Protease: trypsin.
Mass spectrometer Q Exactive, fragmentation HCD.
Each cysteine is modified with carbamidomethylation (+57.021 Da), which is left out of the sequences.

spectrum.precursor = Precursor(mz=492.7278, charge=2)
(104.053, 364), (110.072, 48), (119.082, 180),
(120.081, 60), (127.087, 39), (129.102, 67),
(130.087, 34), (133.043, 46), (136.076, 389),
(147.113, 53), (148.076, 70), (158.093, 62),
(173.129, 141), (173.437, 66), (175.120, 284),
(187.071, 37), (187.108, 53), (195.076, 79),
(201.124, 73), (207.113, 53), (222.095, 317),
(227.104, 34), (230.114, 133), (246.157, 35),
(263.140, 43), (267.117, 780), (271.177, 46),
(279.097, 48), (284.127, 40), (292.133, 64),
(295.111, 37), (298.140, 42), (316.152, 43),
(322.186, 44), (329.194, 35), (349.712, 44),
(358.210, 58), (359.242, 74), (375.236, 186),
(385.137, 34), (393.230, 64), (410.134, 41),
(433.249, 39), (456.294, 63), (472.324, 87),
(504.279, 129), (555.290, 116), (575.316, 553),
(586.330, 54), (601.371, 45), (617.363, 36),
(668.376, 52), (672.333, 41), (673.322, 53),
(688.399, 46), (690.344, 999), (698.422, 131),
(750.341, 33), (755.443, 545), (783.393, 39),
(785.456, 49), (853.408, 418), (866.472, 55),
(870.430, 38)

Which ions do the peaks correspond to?
y1 (175.120); y3 (375.236); y4 (504.279); y5 (575.316); y6 (690.344); y7 (853.408); b2 (295.111); b3 (410.134); y1-NH3 (158.093); y2-NH3 (271.177); y3-NH3 (358.210); y6-H2O (672.333); y6-NH3 (673.322); a2 (267.117); int(SL-CO) (173.129); int(DA) (187.071); int(SL) (201.124); int(YD) (279.097); Imm-M (104.053); Imm-Y (136.076)

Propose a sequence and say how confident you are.
MYDAESLR - 0.99

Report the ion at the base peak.
The ion y6 accounts for m/z 690.344: the last 6 residues (DAESLR), charge 1+.

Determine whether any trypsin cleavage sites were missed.
No.